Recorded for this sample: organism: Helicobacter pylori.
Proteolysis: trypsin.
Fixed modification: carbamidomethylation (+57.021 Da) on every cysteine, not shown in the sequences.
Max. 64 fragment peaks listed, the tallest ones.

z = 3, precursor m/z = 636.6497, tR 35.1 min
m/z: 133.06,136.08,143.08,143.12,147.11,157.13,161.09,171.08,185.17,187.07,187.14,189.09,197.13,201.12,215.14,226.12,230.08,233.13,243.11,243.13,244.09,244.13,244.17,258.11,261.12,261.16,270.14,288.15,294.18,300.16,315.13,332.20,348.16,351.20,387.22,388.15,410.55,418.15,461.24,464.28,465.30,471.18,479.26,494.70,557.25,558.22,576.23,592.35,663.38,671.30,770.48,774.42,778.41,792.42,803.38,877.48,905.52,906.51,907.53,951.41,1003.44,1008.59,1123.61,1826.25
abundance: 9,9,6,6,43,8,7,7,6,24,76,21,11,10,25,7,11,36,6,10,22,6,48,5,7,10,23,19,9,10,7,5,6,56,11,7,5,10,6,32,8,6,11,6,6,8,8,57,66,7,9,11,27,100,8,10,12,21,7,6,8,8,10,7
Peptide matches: {"TSNDASLADQIEAGAIGFK": 0.99}
PTMs: none
Elemental formula: C81H130N22O31
Mass error: +0.0 ppm
Bond coverage: 11 of 18
Taxon: Helicobacter pylori
Observed mass: 1906.927 Da
Specificity: one end was not made by the enzyme
Labelled peaks: 147.11 y1, 161.09 a2, 171.08 b2-H2O, 187.07 DA internal, 189.09 b2, 201.12 SL internal, 215.14 IE-CO internal, 230.08 ND internal, 243.13 IE internal, 244.09 DQ internal, 258.11 EAG internal, 294.18 y2, 300.16 LAD internal, 315.13 ADQ internal, 332.20 y7++, 351.20 y3, 388.15 SNDA internal, 418.15 b4, 464.28 y4, 465.30 y4 isotope, 471.18 b5-H2O, 558.22 b6-H2O, 576.23 b6, 592.35 y6, 663.38 y7, 671.30 b7-H2O, 774.42 y8-H2O, 792.42 y8, 905.52 y9, 1003.44 b10